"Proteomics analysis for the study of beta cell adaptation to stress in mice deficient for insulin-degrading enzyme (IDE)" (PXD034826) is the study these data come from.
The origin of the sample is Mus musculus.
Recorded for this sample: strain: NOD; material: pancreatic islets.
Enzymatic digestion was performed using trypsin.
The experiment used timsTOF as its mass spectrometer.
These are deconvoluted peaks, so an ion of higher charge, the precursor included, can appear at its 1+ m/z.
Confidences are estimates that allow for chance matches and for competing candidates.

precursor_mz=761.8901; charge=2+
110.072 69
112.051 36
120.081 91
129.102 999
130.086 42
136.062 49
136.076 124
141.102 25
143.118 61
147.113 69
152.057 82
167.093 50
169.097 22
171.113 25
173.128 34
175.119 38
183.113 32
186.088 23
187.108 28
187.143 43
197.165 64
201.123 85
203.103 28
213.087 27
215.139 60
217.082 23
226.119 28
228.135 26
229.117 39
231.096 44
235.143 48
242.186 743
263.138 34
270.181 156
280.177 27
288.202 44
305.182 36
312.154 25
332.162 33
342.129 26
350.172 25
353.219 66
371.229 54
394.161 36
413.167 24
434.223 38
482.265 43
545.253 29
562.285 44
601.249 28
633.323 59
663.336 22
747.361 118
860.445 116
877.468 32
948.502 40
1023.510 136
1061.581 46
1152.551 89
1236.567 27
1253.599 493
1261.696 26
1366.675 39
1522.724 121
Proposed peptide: (+57.02)-VITEYLNAQESAK, probability 80%
Annotation:
* 129.102 = a1
* 130.086 = y1-NH3
* 136.076 = immonium Y
* 147.113 = y1
* 186.088 = int NA
* 187.143 = int IT-CO
* 201.123 = y2-NH3
* 203.103 = int TE-CO
* 213.087 = int TE-H2O
* 215.139 = int IT
* 217.082 = int ES
* 228.135 = int LN
* 231.096 = int TE
* 242.186 = a2
* 270.181 = b2
* 305.182 = y3
* 353.219 = b3-H2O
* 371.229 = b3
* 394.161 = int TEY
* 434.223 = y4
* 482.265 = b4-H2O
* 545.253 = y5-NH3
* 562.285 = y5
* 633.323 = y6
* 663.336 = b5
* 747.361 = y7
* 860.445 = y8
* 1023.510 = y9
* 1152.551 = y10
* 1236.567 = y11-NH3
* 1253.599 = y11
* 1366.675 = y12